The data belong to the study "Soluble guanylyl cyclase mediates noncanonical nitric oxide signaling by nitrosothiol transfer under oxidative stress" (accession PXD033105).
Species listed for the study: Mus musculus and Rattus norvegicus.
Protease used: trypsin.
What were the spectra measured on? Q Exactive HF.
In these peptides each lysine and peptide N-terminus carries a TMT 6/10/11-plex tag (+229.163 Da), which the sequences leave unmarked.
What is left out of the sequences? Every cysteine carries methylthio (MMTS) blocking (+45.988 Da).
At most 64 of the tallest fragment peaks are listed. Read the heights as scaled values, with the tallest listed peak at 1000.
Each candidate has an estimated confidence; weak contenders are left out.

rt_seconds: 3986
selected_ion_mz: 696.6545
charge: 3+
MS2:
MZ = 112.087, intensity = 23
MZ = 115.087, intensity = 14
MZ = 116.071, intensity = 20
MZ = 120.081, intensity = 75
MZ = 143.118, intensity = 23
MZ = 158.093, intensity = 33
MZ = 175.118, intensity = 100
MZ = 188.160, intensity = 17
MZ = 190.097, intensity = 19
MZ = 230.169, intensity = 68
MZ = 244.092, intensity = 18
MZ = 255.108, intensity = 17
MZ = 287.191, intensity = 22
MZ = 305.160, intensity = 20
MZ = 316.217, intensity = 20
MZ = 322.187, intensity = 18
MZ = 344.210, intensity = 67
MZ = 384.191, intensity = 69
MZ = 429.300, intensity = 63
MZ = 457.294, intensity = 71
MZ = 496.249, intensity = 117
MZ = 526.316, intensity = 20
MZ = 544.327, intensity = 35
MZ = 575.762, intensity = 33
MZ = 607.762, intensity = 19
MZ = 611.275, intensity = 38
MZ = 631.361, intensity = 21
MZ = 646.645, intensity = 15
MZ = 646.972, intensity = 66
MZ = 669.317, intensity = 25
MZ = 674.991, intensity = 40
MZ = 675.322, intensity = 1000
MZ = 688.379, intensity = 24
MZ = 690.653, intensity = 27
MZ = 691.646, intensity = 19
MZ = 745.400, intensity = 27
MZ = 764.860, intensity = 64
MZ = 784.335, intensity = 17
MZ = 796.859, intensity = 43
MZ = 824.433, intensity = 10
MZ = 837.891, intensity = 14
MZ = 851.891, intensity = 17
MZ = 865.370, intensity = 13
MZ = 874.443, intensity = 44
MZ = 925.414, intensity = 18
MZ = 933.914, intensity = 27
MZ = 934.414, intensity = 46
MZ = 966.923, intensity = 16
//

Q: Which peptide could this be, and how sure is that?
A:
- GGISSGGEGM(+15.99)QDRDSSFR | 99%

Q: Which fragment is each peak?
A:
175.118,y1
322.187,y2
496.249,y4
611.275,y5
384.191,y6++
607.762,y10++
287.191,b1
344.210,b2
457.294,b3
544.327,b4
631.361,b5
688.379,b6
745.400,b7
874.443,b8
796.859,b14++
158.093,y1-NH3
305.160,y2-NH3
865.370,y7-NH3
575.762,y10-CH4SO++
526.316,b4-H2O
316.217,a2
429.300,a3
675.322,precursor-CH4SO+++
690.653,precursor-H2O+++
244.092,internal GGE
112.087,imm(R-NH3)
120.081,imm(F)
230.169,intact tag

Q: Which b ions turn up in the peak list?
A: b1, b2, b3, b4, b5, b6, b7, b8 and b14.

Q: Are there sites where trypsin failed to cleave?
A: The chain stayed uncut after R13, which makes 1.

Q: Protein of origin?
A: A-kinase anchor protein 8 (Akap8, Q63014, Rattus norvegicus), residues 110 to 127.